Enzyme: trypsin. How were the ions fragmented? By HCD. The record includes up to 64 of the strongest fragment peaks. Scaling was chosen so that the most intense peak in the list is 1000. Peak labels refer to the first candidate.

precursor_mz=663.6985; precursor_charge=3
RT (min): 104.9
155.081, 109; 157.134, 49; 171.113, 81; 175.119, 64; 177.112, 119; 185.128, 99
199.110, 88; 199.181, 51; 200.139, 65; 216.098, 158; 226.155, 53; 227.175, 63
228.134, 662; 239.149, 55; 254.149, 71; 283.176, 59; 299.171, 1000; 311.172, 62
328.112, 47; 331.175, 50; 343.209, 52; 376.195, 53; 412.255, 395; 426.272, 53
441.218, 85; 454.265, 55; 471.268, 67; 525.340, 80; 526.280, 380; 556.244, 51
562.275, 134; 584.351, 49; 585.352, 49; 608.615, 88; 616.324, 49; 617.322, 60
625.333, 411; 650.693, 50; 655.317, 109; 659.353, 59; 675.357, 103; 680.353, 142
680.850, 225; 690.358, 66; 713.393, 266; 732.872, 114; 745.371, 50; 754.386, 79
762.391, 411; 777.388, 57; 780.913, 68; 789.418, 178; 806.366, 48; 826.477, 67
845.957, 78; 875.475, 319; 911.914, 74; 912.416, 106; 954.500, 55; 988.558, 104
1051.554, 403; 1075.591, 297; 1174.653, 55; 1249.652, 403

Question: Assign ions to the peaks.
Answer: 299.171 -> b3 | 228.134 -> b2 | 625.333 -> y11(2+) | 1249.652 -> y11 | 1051.554 -> y9 | 412.255 -> b4 | 526.280 -> y9(2+) | 680.850 -> y12-17(2+) | 789.418 -> y14(2+) | 216.098 -> internal SQ | 680.353 -> y12-18(2+) | 732.872 -> y13(2+) | 655.317 -> y5 | 185.128 -> internal LA | 441.218 -> y3 | 525.340 -> b5 | 754.386 -> y6 | 845.957 -> y15(2+) | 200.139 -> a2 | 175.119 -> y1 | 227.175 -> internal IL | 954.500 -> y8 | 556.244 -> y4 | 199.181 -> internal IL-28 | 616.324 -> y11-18(2+) | 157.134 -> internal LA-28

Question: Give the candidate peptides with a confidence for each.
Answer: {"[Carbamyl]-ALAILSQPTPSLVVDHER": "firm"}

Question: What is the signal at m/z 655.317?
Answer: m/z 655.317 represents y5, namely the last 5 residues (VDHER), charge 1+.

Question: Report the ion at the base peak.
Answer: The peak at m/z 299.171 is b3: the first 3 residues (ALA), charge 1+.

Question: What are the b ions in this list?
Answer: b2, b3, b4 and b5.